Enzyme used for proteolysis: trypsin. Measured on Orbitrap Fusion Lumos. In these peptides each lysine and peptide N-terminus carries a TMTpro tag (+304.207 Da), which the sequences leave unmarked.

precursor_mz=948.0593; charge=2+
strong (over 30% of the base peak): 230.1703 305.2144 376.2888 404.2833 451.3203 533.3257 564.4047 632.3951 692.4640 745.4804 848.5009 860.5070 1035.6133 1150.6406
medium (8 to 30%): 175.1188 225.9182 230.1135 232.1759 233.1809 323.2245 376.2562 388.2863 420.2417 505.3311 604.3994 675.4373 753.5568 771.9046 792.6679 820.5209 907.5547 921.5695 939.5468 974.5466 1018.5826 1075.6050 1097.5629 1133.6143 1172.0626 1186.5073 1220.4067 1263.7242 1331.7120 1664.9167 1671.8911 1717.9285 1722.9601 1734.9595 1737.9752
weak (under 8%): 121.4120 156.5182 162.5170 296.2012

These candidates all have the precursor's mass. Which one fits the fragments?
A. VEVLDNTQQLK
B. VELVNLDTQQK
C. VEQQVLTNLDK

VEVLDNTQQLK (A).

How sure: near certain
Assigned peaks: 230.1135 [internal TQ], 305.2144 [intact tag], 376.2888 [a1+], 404.2833 [b1+], 451.3203 [y1+], 505.3311 [a2+], 533.3257 [b2+], 564.4047 [y2+], 604.3994 [a3+], 632.3951 [b3+], 675.4373 [y3-NH3+], 692.4640 [y3+], 745.4804 [b4+], 820.5209 [y4+], 860.5070 [b5+], 921.5695 [y5+], 939.5468 [prec-NH3++], 974.5466 [b6+], 1018.5826 [y6-NH3+], 1035.6133 [y6+], 1075.6050 [b7+], 1133.6143 [y7-NH3+], 1150.6406 [y7+], 1263.7242 [y8+], 1331.7120 [b9+]